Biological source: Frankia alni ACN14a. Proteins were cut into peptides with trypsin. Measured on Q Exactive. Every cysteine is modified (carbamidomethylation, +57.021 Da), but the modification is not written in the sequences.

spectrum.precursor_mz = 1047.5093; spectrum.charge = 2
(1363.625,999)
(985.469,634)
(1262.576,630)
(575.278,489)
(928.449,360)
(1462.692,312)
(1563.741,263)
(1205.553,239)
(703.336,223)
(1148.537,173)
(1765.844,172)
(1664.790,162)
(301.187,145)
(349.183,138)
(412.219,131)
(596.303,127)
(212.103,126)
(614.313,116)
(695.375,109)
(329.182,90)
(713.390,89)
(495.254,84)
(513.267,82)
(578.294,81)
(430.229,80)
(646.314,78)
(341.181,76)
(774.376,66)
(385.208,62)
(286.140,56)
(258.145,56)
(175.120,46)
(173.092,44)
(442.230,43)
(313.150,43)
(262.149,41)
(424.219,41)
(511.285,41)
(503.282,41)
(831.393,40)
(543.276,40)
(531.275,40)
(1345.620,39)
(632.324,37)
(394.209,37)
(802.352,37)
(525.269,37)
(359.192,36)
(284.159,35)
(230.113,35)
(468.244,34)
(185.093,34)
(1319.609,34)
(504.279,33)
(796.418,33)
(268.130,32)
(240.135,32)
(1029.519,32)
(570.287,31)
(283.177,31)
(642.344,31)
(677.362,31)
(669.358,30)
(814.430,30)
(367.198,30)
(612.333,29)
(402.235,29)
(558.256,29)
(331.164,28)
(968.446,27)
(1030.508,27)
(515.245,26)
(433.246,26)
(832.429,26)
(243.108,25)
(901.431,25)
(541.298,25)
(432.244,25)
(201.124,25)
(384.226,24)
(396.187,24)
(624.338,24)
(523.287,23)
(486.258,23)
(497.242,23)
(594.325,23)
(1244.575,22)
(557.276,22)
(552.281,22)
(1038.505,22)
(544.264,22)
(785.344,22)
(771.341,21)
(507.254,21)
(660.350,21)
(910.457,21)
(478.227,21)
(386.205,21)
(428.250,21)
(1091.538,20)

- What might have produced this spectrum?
  ATGVTTTVTGGYGPGAGAPESSR, probability 99%

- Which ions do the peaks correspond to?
  y1 (175.120), y2 (262.149), y3 (349.183), y4 (478.227), y5 (575.278), y6 (646.314), y7 (703.336), y8 (774.376), y9 (831.393), y10 (928.449), y11 (985.469), y12 (1148.537), y13 (1205.553), y14 (1262.576), y15 (1363.625), y16 (1462.692), y17 (1563.741), y18 (1664.790), y19 (1765.844), b2 (173.092), b3 (230.113), b4 (329.182), b5 (430.229), b6 (531.275), b7 (632.324), y5-NH3 (558.256), y11-NH3 (968.446), y14-H2O (1244.575), y15-H2O (1345.620), b3-H2O (212.103), b5-H2O (412.219), b6-H2O (513.267), b7-H2O (614.313), b9-H2O (814.430), b12-H2O (1091.538), a4 (301.187), a5 (402.235), a6 (503.282), precursor-H2O++ (1038.505), VT internal (201.124), TGV-H2O internal (240.135), TGV internal (258.145), TGVT internal (359.192)